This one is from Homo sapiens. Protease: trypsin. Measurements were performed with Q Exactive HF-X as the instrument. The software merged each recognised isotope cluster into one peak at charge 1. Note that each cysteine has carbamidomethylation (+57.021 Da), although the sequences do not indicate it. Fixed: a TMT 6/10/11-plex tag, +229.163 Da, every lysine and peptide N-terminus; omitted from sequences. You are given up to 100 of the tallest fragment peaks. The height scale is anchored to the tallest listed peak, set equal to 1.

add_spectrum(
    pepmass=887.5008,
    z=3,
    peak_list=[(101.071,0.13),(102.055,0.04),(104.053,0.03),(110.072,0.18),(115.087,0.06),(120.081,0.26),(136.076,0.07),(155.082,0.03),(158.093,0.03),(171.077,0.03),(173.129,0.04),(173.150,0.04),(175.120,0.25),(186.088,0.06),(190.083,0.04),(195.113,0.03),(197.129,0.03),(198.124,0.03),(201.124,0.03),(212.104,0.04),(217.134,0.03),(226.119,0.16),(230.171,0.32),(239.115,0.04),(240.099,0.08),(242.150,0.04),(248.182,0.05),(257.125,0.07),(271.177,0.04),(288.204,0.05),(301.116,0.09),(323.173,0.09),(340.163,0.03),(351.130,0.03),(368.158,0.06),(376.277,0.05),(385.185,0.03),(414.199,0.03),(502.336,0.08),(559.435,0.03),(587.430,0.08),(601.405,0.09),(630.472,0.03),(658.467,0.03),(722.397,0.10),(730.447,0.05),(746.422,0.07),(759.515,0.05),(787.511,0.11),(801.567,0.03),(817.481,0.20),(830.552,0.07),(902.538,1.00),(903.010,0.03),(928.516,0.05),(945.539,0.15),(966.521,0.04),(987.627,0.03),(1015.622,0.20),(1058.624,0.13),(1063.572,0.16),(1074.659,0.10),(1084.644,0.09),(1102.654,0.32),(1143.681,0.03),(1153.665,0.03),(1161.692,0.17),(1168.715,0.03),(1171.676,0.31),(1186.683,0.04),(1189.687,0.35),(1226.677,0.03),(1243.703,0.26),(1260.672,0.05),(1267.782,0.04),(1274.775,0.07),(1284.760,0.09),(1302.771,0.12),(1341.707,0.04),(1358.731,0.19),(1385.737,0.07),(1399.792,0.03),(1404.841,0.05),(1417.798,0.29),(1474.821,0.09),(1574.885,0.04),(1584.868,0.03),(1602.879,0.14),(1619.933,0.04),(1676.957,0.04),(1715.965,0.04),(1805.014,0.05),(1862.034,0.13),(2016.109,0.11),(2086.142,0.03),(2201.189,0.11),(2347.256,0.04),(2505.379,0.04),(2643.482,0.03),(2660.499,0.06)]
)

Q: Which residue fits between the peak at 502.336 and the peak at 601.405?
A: Peak-to-peak difference 99.069; matches valine (V), residue mass 99.068.

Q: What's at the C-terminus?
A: That is arginine (R).

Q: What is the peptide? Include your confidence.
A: KAEDLSSLN(deam)GQLQSEVTLLR (confidence 99%)

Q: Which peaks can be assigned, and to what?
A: imm(Q) = 101.07 | imm(E) = 102.06 | y1-NH3 = 158.09 | internal LS-CO = 173.13 | y1 = 175.12 | internal GQ = 186.09 | internal LS = 201.12 | whole tag = 230.17 | internal QL = 242.15 | y2-NH3 = 271.18 | y2 = 288.20 | internal N(deam)GQ = 301.12 | internal LN(deam)GQ = 414.20 | y4 = 502.34 | a1 = 559.44 | b1 = 587.43 | y5 = 601.41 | a2 = 630.47 | b2 = 658.47 | y6 = 730.45 | a3 = 759.52 | b3 = 787.51 | y7 = 817.48 | b4 = 902.54 | y8-NH3 = 928.52 | y8 = 945.54 | a5 = 987.63 | b5 = 1015.62 | y9 = 1058.62 | a6 = 1074.66 | b6-H2O = 1084.64 | b6 = 1102.65 | a7 = 1161.69 | b7-H2O = 1171.68 | y10 = 1186.68 | b7 = 1189.69 | y11-NH3 = 1226.68 | y11 = 1243.70 | a8 = 1274.78 | b8-H2O = 1284.76 | b8 = 1302.77 | y12-NH3 = 1341.71 | y12 = 1358.73 | b9-H2O = 1399.79 | b9 = 1417.80 | b10 = 1474.82 | a11 = 1574.89 | b11-H2O = 1584.87 | b11 = 1602.88 | b12 = 1715.97 | p = 2660.50

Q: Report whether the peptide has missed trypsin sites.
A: 1; cleavage was missed after K1.

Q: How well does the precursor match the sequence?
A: Expected m/z 887.5005; deviation +0.3 ppm.

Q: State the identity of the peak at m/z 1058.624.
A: m/z 1058.624 = y9; the last 9 residues (LQSEVTLLR), charge 1+.

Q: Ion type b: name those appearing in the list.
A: b1, b2, b3, b4, b5, b6, b7, b8, b9, b10, b11 and b12.